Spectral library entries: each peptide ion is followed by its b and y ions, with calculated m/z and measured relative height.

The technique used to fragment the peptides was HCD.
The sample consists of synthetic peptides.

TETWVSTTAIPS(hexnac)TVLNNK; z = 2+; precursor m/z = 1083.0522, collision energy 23
147.113 1 y1
231.098 2 b2
261.156 7 y2
332.145 12 b3
375.199 15 y3
488.283 28 y4
518.225 23 b4
587.351 7 y5
617.293 56 b5
688.399 5 y6
704.325 14 b6
805.373 8 b7
906.420 13 b8
977.457 36 b9
1090.542 100 b10
1259.684 11 y10
1548.812 11 y13

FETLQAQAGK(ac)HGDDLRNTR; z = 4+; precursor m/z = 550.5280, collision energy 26
277.118 34 b2
330.201 55 y5^2
378.166 11 b3
387.714 3 y6^2
437.554 3 b12^3
461.236 2 y12^3
473.739 3 y8^2
491.250 2 b4
503.922 2 y13^3
527.601 28 y14^3
542.268 12 y9^2
570.287 40 y15^3
607.982 25 y16^3
619.309 2 b5
641.665 100 y17^3
655.832 21 y11^2
684.679 10 y18^3
691.350 31 y12^2
755.379 24 y13^2
790.898 42 y14^2
854.927 33 y15^2

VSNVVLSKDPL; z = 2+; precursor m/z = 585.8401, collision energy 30
132.102 3 y1
187.108 17 b2
229.155 100 y2
301.151 97 b3
344.182 28 y3
400.219 85 b4
435.768 1 y8^2
471.766 4 b9^2
472.277 25 y4
499.287 22 b5
520.293 3 b10^2
536.306 5 y10^2
559.309 53 y5
612.372 7 b6
672.393 69 y6
699.404 2 b7
771.461 79 y7
827.499 2 b8
870.529 11 y8
942.525 34 b9
984.572 7 y9
1039.578 2 b10
1071.604 10 y10

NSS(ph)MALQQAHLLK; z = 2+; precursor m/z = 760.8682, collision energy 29
147.113 40 y1
202.082 16 b2
260.197 33 y2
369.081 20 b3
373.281 27 y3
510.340 34 y4
511.311 16 y9^2
571.158 18 b5
576.832 51 y10^2
581.377 29 y5
660.331 13 y11^2
709.436 49 y6
837.494 86 y7
950.578 100 y8
1021.615 82 y9
1152.656 95 y10
1374.624 8 b12

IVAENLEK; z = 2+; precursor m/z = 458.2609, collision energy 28
147.113 1 y1
213.160 21 b2
276.155 3 y2
284.197 1 b3
389.239 2 y3
401.719 1 y7^2
503.282 5 y4
632.325 6 y5
703.362 100 y6
802.430 24 y7

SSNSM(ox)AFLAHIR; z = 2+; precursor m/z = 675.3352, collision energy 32
175.071 8 b2
175.119 24 y1
288.203 20 y2
289.114 3 b3
376.146 9 b4
414.248 2 y7^2
425.262 37 y3
487.766 6 y8^2
496.299 62 y4
523.182 2 b5
531.282 14 y9^2
588.303 10 y10^2
594.219 2 b6
609.383 60 y5
631.819 7 y11^2
756.452 75 y6
827.489 100 y7
974.524 20 y8
1061.556 15 y9
1062.467 6 b10
1175.551 6 b11

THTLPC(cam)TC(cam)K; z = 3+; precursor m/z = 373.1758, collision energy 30
147.113 100 y1
239.114 38 b2
307.143 21 y2
333.141 17 y5^2
340.162 36 b3
408.191 31 y3
453.246 25 b4
550.298 1 b5
568.222 31 y4
665.275 9 y5

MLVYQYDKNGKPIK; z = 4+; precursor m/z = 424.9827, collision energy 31
147.113 38 y1
179.128 6 y3^2
245.132 32 b2
260.197 10 y2
328.708 2 y6^2
344.200 11 b3
357.250 61 y3
392.756 11 y7^2
397.556 1 y10^3
450.269 12 y8^2
451.910 9 y11^3
484.933 3 y12^3
485.345 2 y4
531.801 42 y9^2
542.366 11 y5
595.830 28 y10^2
656.409 19 y6
677.362 100 y11^2
726.896 18 y12^2
784.504 13 y7
899.531 15 y8
1062.594 26 y9

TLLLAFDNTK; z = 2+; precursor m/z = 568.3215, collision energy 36
147.113 5 y1
215.139 100 b2
248.160 9 y2
328.223 25 b3
362.203 23 y3
477.230 22 y4
624.299 33 y5
695.336 64 y6
808.420 46 y7
921.504 36 y8

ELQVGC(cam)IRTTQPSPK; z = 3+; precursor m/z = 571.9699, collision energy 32
147.113 3 y1
243.134 5 b2
244.166 34 y2
331.198 2 y3
371.193 4 b3
428.250 11 y4
457.756 3 y8^2
514.298 5 y9^2
594.314 5 y10^2
622.824 100 y11^2
672.359 55 y12^2
736.388 30 y13^2
758.404 1 y7
792.930 1 y14^2

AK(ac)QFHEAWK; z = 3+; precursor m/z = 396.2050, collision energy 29
147.113 100 y1
242.150 45 b2
333.192 24 y2
335.669 23 y5^2
404.229 30 y3
409.203 8 y6^2
533.272 39 y4
558.285 16 y8^2
670.331 28 y5
783.378 9 b6
817.399 18 y6

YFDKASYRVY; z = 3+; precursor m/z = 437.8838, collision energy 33
182.081 26 y1
281.150 2 y2
437.251 21 y3
443.743 21 y7^2
501.256 14 y8^2
516.251 2 b8^2
565.785 6 b9^2
574.790 22 y9^2
600.314 23 y4
687.346 74 y5
758.383 100 y6
886.478 16 y7
1001.505 9 y8

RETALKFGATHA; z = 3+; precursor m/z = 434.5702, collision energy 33
227.114 100 y2
286.151 3 b2
302.148 5 y6^2
328.162 18 y3
366.195 6 y7^2
387.199 10 b3
399.199 10 y4
423.745 14 b7^2
452.256 4 b8^2
456.220 50 y5
458.236 71 b4
487.775 1 b9^2
538.298 3 b10^2
571.320 84 b5
603.289 47 y6
699.415 24 b6
731.383 6 y7

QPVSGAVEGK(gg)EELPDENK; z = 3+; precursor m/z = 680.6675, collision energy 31
147.113 5 y1
226.119 4 b2
261.156 15 y2
301.643 6 y5^2
325.187 1 b3
390.198 9 y3
505.225 7 y4
602.278 100 y5
608.296 6 y9^2
636.807 7 y10^2
639.346 1 b7
663.320 1 b12^2
701.328 4 y11^2
715.362 24 y6
750.862 6 y12^2
768.389 2 b8
786.381 6 y13^2
814.892 8 y14^2
825.410 7 b9
844.405 21 y7
858.408 14 y15^2
907.942 4 y16^2
973.447 27 y8
1215.585 1 y9
1272.607 8 y10
1401.649 3 y11